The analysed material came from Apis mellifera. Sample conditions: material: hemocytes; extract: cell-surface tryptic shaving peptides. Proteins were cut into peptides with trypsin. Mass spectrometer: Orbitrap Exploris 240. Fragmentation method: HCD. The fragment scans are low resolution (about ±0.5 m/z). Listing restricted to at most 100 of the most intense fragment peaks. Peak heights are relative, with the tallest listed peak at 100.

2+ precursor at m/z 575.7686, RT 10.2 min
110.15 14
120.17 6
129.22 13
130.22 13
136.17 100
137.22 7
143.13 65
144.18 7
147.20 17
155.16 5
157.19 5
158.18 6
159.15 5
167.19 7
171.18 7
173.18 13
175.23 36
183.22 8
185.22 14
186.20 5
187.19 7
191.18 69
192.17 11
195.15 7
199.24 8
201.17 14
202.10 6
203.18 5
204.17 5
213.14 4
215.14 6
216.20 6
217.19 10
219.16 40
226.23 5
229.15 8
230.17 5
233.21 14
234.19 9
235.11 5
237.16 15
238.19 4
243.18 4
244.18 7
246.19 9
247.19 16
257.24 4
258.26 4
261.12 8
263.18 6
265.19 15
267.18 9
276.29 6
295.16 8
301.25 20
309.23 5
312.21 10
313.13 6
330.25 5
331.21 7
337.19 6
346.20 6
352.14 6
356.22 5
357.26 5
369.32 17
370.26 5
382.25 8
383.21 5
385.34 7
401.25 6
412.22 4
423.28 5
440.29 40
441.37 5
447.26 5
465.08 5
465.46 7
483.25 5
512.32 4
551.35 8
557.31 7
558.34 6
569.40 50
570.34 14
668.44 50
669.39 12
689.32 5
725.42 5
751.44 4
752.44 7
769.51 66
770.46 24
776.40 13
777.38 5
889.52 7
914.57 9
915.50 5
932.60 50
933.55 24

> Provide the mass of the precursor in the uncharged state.
From (m/z − 1.00728) × 2 we get 1149.523 Da.

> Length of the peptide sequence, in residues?
Peptide length = 10 residues.

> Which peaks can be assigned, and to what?
175.23 is y1 +R | 312.21 is y2 +H | 369.32 is y3 +G | 440.29 is y4 +A | 569.40 is y5 +E | 668.44 is y6 +V | 769.51 is y7 +T | 932.60 is y8 +Y | 219.16 is b2 +SM | 382.25 is b3 +Y | 483.25 is b4 +T | 157.19 is y1-H2O | 158.18 is y1-NH3 | 295.16 is y2-NH3 | 423.28 is y4-NH3 | 551.35 is y5-H2O | 751.44 is y7-H2O | 752.44 is y7-NH3 | 914.57 is y8-H2O | 201.17 is b2-H2O | 191.18 is a2 | 110.15 is immonium H | 136.17 is immonium Y | 370.26 is y3 13C | 441.37 is y4 13C | 570.34 is y5 13C | 669.39 is y6 13C | 770.46 is y7 13C | 933.55 is y8 13C

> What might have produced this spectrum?
SMYTVEAGHR, probability 0.99

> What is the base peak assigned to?
The peak at m/z 136.17 is the ion immonium Y, which here means the immonium ion of tyrosine.